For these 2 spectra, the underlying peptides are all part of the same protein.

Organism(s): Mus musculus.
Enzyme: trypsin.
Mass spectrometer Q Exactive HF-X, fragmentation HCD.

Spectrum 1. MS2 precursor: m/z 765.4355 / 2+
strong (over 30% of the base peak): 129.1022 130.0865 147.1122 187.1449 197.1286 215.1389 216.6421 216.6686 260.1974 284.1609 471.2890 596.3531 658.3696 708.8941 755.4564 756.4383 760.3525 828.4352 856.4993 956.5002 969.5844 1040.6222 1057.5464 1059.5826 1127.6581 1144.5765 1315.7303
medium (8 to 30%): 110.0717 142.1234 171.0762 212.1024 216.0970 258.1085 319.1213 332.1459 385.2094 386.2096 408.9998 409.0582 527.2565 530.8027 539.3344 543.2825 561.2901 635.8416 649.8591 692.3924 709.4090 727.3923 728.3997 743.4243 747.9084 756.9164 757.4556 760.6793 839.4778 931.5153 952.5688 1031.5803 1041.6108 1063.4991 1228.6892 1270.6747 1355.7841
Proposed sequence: LTSTSAITRQPNIK
Assignment confidence: secure
Peak labels:
- 147.1122: y1
- 260.1974: y2
- 471.2890: y4
- 755.4564: y6
- 856.4993: y7
- 969.5844: y8
- 1040.6222: y9
- 1127.6581: y10
- 1228.6892: y11
- 1315.7303: y12
- 658.3696: y12 2+
- 708.8941: y13 2+
- 215.1389: b2
- 561.2901: b6
- 931.5153: b9
- 1059.5826: b10
- 1270.6747: b12
- 635.8416: b12 2+
- 692.3924: b13 2+
- 129.1022: y1-H2O
- 130.0865: y1-NH3
- 839.4778: y7-NH3
- 952.5688: y8-NH3
- 649.8591: y12-NH3 2+
- 197.1286: b2-H2O
- 284.1609: b3-H2O
- 385.2094: b4-H2O
- 543.2825: b6-H2O
- 187.1449: a2
- 1031.5803: a10
- 756.4383: precursor-H2O 2+
- 756.9164: precursor-NH3 2+
- 212.1024: int. PN

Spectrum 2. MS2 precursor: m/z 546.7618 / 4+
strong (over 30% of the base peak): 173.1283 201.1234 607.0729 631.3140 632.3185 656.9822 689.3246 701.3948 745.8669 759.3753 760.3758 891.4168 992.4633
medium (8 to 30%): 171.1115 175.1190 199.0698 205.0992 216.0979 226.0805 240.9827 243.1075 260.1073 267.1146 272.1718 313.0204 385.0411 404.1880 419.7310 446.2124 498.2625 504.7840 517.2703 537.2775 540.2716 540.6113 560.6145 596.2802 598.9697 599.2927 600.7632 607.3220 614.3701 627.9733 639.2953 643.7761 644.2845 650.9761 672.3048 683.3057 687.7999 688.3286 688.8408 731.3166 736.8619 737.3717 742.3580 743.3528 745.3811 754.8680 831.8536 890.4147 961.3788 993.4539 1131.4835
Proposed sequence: TNSSDSERSPDLGHSTQIPR
Assignment confidence: secure
Peak labels:
- 175.1190: y1
- 272.1718: y2
- 614.3701: y5
- 701.3948: y6
- 419.7310: y7 2+
- 504.7840: y9 2+
- 560.6145: y15 3+
- 598.9697: y16 3+
- 627.9733: y17 3+
- 656.9822: y18 3+
- 216.0979: b2
- 199.0698: b2-NH3
Likely co-fragmented peptide: VTMQNLNDR (2+, m/z 545.77): b2 201.1234, y3 404.1880, y4 517.2703, y5 631.3140, y6 759.3753, y7 890.4147

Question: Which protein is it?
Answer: Phosphofurin acidic cluster sorting protein 1 (Pacs1, Q8K212).

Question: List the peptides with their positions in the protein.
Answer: LTSTSAITRQPNIK (316-329), TNSSDSERSPDLGHSTQIPR (524-543).

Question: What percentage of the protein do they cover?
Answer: Sequence coverage: 34/961 residues, 4%.